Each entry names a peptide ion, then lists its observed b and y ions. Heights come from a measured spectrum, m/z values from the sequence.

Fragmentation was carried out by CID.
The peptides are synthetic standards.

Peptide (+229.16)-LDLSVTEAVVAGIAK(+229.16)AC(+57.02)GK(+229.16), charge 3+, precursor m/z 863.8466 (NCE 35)
343.254	18	b1
376.276	44	y1
433.297	7	y2
458.281	32	b2
511.315	5	y5++
546.834	10	y6++
571.365	12	b3
593.328	16	y3
603.376	13	y7++
631.886	15	y8++
658.397	26	b4
664.365	31	y4
667.405	13	y9++
716.939	28	y10++
757.466	23	b5
766.473	12	y11++
801.992	100	y12++
866.513	2	y13++
917.037	23	y14++
963.587	36	b15++
966.571	13	y15++
987.556	17	b7
999.106	12	b16++
1010.087	14	y16++
1021.623	22	y5
1058.593	35	b8
1066.629	45	y17++
1079.121	7	b17++
1092.660	26	y6
1107.632	41	b18++
1124.143	15	y18++
1157.661	20	b9
1205.744	6	y7
1256.730	9	b10
1262.766	22	y8
1327.767	7	b11
1333.803	17	y9
1384.788	5	b12
1432.871	9	y10
1497.873	4	b13
1531.939	2	y11
1568.910	5	b14

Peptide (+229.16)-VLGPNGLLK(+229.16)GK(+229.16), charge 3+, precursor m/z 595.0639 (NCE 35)
329.239	26	b1
376.276	9	y1
395.781	8	y3++
433.297	19	y2
442.323	19	b2
452.323	13	y4++
499.344	13	b3
508.865	4	y5++
537.376	10	y6++
642.924	33	y8++
671.435	69	y9++
675.947	23	b9++
704.458	8	b10++
710.440	3	b5
727.977	100	y10++
767.461	7	b6
790.555	9	y3
880.545	7	b7
903.639	6	y4
993.629	3	b8
1187.788	2	y7

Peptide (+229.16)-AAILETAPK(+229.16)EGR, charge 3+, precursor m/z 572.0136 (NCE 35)
175.119	2	y1
232.140	27	y2
301.207	9	b1
361.183	2	y3
372.244	12	b2
408.250	24	y5++
443.769	9	y6++
485.328	33	b3
494.293	100	y7++
558.814	6	y8++
598.413	25	b4
615.356	12	y9++
671.898	8	y10++
677.429	17	b9++
707.417	17	y11++
718.441	1	y4
727.455	48	b5
741.950	52	b10++
770.461	23	b11++
815.494	15	y5
828.503	7	b6
886.531	4	y6
899.540	6	b7
987.578	4	y7
1116.621	2	y8
1229.705	2	y9

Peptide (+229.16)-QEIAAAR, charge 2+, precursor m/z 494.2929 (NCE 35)
175.119	43	y1
246.156	5	y2
251.161	1	y5++
315.682	1	y6++
317.193	5	y3
358.229	28	b1
388.230	14	y4
487.271	51	b2
501.314	42	y5
600.355	39	b3
630.357	39	y6
671.393	64	b4
742.430	100	b5
813.467	80	b6

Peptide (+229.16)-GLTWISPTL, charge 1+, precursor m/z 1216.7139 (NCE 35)
400.276	7	b2
501.323	19	b3
687.403	55	b4
800.487	81	b5
817.445	1	y7
887.519	100	b6
984.572	3	b7
1085.619	25	b8

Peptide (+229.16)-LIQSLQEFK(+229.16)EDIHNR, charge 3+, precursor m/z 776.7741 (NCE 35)
289.162	2	y2
343.254	10	b1
426.221	3	y3
456.338	7	b2
539.305	44	y4
570.820	3	y7++
584.397	7	b3
644.354	16	y8++
654.332	8	y5
671.429	6	b4
708.875	4	y9++
783.374	3	y6
784.513	4	b5
829.447	5	y11++
837.995	8	b10++
872.963	9	y12++
895.509	100	b11++
912.572	5	b6
936.992	5	y13++
952.051	11	b12++
993.534	12	y14++
1020.580	6	b13++
1041.614	11	b7
1077.602	14	b14++
1140.632	1	y7
1188.683	1	b8
1287.701	1	y8

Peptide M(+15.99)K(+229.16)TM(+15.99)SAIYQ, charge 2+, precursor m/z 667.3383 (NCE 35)
310.140	56	y2
377.195	1	b4++
420.711	2	b5++
423.224	9	y3
456.230	6	b6++
494.261	2	y4
505.301	9	b2
512.772	24	b7++
581.293	5	y5
593.821	14	y8++
594.304	89	b8++
606.348	5	b3
728.328	2	y6
753.384	5	b4
829.376	4	y7
840.416	5	b5
911.453	19	b6
1024.537	100	b7
1186.634	3	y8
1187.600	20	b8

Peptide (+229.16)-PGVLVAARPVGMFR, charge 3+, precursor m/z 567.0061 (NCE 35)
175.119	9	y1
305.163	6	y5++
322.187	2	y2
353.689	8	y6++
384.244	6	b2
431.739	4	y7++
453.228	4	y3
467.258	8	y8++
483.313	38	b3
497.324	45	b8++
502.777	8	y9++
510.249	26	y4
545.850	28	b9++
552.311	34	y10++
595.385	8	b10++
596.397	42	b4
608.853	8	y11++
609.318	13	y5
623.895	30	b11++
658.387	6	y12++
686.898	25	y13++
689.416	53	b12++
695.465	30	b5
706.370	100	y6
762.950	87	b13++
766.502	21	b6
837.540	9	b7

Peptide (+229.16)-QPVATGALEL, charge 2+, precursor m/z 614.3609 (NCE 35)
261.145	25	y2
358.229	33	b1
374.229	17	y3
455.282	17	b2
502.287	17	y5
554.350	42	b3
603.335	46	y6
625.387	67	b4
674.372	29	y7
726.435	29	b5
783.456	8	b6
854.493	83	b7
870.493	25	y9
967.577	100	b8
1096.620	8	b9

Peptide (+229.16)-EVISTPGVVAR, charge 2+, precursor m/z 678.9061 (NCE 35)
246.156	2	y2
345.224	4	y3
359.213	67	b1
444.293	2	y4
458.281	64	b2
499.803	1	y10++
501.314	3	y5
571.365	46	b3
598.367	31	y6
658.397	29	b4
699.415	14	y7
759.445	36	b5
786.447	66	y8
856.498	3	b6
899.531	100	y9
913.519	18	b7
998.599	50	y10
1012.588	25	b8
1111.656	17	b9
1182.693	24	b10